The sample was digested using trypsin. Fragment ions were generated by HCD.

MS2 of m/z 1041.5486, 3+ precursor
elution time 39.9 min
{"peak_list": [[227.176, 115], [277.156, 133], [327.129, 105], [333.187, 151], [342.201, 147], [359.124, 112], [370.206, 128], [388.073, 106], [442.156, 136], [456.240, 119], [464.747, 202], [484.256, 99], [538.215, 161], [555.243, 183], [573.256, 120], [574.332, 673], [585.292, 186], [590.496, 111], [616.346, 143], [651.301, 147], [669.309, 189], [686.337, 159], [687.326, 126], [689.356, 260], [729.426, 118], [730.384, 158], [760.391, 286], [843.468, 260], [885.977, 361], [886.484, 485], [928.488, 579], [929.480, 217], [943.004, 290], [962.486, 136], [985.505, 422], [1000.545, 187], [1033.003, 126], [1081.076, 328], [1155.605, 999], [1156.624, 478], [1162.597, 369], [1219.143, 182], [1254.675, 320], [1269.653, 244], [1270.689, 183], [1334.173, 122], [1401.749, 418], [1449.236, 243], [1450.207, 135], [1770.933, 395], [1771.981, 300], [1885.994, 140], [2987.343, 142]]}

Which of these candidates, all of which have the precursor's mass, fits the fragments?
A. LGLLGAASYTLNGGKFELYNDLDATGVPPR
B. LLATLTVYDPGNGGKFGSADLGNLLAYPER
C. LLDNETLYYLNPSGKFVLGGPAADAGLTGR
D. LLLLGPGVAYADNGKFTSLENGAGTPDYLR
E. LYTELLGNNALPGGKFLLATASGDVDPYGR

C: LLDNETLYYLNPSGKFVLGGPAADAGLTGR. Matched b and y ions per candidate: 0 for A, 1 for B, 24 for C, 1 for D and 1 for E.

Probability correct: 0.99
Interpreted peaks: 333.187 -> y(3) | 574.332 -> y(6) | 689.356 -> y(7) | 760.391 -> y(8) | 928.488 -> y(10) | 464.747 -> y(10)^2+ | 985.505 -> y(11) | 1155.605 -> y(13) | 1254.675 -> y(14) | 1401.749 -> y(15) | 1770.933 -> y(19) | 885.977 -> y(19)^2+ | 943.004 -> y(20)^2+ | 1081.076 -> y(22)^2+ | 1162.597 -> y(23)^2+ | 1219.143 -> y(24)^2+ | 1269.653 -> y(25)^2+ | 1334.173 -> y(26)^2+ | 227.176 -> b(2) | 342.201 -> b(3) | 456.240 -> b(4) | 585.292 -> b(5) | 686.337 -> b(6) | 962.486 -> b(8) | 484.256 -> y(11)-H2O^2+ | 669.309 -> b(6)-NH3 | 277.156 -> internal LY | 370.206 -> internal PSGK | 616.346 -> internal PSGKFV | 886.484 -> y(19)^2+ isotope